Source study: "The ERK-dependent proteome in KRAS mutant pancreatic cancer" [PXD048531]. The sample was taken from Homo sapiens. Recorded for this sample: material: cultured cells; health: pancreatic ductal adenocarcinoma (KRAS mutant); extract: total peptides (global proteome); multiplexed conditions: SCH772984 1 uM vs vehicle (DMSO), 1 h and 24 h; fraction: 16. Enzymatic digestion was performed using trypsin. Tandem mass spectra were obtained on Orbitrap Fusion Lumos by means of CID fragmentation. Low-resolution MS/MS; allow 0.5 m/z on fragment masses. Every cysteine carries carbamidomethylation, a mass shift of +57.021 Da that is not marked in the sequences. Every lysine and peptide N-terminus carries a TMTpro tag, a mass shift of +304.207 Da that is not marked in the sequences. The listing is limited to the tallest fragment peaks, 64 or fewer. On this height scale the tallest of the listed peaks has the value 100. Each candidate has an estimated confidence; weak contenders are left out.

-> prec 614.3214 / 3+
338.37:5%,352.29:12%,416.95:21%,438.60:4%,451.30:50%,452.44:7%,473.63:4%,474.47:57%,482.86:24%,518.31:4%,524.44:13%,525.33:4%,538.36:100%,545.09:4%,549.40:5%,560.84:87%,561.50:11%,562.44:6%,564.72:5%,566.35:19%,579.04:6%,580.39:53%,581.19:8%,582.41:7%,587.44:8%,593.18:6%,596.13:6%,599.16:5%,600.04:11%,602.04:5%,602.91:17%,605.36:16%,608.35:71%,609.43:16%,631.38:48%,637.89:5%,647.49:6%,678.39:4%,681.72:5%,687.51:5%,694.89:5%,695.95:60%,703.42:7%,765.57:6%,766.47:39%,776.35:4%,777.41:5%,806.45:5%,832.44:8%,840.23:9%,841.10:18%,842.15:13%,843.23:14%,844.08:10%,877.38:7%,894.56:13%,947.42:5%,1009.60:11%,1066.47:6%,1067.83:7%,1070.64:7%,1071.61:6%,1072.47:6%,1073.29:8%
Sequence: GGFHEDQWEK
Est. probability: 99%
Lower-ranked matches: nothing close
Molecular formula: C71[13C]14H123N17[15N]4O24
Calculated mass: 1839.9401 Da
Intensity explained: 66%
Backbone bonds with an ion: 7 of 9
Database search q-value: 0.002
Source protein: Tetratricopeptide repeat protein 4 (TTC4, O95801)
Position in protein: 28-37
Protein's organism: Homo sapiens
Order taken from the database: G1-F3
Annotated peaks:
b4^2+	352.29
b5^2+	416.95
y1	451.30
y1 iso1	452.44
b6^2+	474.47
a3 or b7^2+	538.36
y6-H2O^2+	560.84
b3	566.35
y2	580.39
y2 iso1	581.19
p-H2O^3+	608.35
b8^2+	631.38
b9^2+	695.95
b4	703.42
y3	766.47
b5	832.44
y4	894.56
b6	947.42
y5	1009.60